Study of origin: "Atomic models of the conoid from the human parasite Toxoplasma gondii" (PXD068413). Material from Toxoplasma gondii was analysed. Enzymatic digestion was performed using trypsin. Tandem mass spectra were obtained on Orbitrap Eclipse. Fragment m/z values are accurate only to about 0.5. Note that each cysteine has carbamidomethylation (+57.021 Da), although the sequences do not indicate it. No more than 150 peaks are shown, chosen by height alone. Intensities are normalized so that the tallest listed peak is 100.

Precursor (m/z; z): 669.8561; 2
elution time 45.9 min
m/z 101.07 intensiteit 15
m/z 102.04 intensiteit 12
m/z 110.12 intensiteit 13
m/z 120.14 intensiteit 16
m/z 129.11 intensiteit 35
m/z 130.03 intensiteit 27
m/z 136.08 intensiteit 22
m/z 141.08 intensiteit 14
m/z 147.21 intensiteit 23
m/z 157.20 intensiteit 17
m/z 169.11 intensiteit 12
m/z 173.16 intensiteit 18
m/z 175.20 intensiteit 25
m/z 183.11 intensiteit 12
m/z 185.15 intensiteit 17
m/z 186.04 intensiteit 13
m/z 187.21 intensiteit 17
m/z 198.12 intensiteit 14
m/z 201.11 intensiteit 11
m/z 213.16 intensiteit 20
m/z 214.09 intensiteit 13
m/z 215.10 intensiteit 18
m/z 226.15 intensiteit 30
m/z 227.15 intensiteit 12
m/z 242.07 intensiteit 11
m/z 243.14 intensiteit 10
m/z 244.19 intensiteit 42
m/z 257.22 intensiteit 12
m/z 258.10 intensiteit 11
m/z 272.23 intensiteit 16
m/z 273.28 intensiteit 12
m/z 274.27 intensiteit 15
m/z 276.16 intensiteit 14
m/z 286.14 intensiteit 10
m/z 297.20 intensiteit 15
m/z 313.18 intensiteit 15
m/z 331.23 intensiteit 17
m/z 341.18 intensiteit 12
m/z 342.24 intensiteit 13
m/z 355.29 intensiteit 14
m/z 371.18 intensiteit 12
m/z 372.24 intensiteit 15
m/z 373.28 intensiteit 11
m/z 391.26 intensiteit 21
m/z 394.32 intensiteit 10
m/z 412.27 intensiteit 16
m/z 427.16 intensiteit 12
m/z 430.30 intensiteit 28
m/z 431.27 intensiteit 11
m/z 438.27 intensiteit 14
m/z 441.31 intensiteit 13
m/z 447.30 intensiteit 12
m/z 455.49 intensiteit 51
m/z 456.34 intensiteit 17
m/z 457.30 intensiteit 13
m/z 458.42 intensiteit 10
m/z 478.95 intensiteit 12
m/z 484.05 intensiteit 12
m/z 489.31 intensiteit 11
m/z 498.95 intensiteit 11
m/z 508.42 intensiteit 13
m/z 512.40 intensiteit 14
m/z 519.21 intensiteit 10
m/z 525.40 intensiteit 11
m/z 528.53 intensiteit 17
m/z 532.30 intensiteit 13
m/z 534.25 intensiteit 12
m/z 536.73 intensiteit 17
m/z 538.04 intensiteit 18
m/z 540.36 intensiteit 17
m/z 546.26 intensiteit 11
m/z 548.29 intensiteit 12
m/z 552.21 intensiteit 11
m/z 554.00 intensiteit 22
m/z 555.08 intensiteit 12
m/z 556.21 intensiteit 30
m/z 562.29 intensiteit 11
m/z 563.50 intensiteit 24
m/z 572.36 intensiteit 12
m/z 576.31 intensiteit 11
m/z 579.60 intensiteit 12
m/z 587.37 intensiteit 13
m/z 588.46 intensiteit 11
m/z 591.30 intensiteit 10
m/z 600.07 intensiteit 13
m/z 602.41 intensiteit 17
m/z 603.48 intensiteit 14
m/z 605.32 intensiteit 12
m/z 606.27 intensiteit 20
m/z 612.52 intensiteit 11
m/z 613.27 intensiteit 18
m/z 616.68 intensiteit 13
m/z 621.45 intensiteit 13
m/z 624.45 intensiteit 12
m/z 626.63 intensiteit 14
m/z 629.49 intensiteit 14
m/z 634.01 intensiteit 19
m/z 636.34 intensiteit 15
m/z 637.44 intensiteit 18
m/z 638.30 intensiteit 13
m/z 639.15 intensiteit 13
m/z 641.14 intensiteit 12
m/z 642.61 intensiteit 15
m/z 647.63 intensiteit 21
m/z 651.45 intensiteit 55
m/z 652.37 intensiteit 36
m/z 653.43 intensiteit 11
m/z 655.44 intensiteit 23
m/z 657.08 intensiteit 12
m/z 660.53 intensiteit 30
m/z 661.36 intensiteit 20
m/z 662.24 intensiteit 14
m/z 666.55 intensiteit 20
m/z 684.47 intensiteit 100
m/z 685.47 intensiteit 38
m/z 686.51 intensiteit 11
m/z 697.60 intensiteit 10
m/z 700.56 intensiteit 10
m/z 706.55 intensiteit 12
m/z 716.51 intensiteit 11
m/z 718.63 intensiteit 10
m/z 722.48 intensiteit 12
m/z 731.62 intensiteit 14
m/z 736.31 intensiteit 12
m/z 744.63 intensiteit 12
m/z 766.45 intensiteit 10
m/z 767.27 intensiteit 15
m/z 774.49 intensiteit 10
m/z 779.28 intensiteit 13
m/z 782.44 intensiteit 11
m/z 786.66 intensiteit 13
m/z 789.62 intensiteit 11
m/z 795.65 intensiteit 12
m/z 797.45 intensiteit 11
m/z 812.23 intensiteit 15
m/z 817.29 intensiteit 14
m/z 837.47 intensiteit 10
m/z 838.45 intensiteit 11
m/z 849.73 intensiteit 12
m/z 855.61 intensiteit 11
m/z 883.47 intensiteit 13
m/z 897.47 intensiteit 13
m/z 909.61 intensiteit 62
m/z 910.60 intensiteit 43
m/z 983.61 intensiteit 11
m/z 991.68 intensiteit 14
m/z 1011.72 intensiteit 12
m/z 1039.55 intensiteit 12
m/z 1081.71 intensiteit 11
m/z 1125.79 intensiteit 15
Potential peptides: {"VGGTDPQPPVFPK": "99%"}
Mass error: -0.2 ppm
Cleavages seen: 7 of 12
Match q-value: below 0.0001
Source protein: Uncharacterized protein (TGME49_264730, A0A125YQQ1)
Location: 133-145
Matched peaks: 120.14 [imm. F] | 129.11 [a2] | 147.21 [y1] | 157.20 [b2] | 244.19 [y2] | 297.20 [b4-H2O] | 391.26 [y3] | 412.27 [b5-H2O] | 430.30 [b5] | 431.27 [b5 isotope] | 455.49 [y8^2] | 587.37 [y5] | 655.44 [b7] | 660.53 [precursor-H2O^2] | 684.47 [y6] | 685.47 [y6 isotope] | 909.61 [y8] | 910.60 [y8 isotope]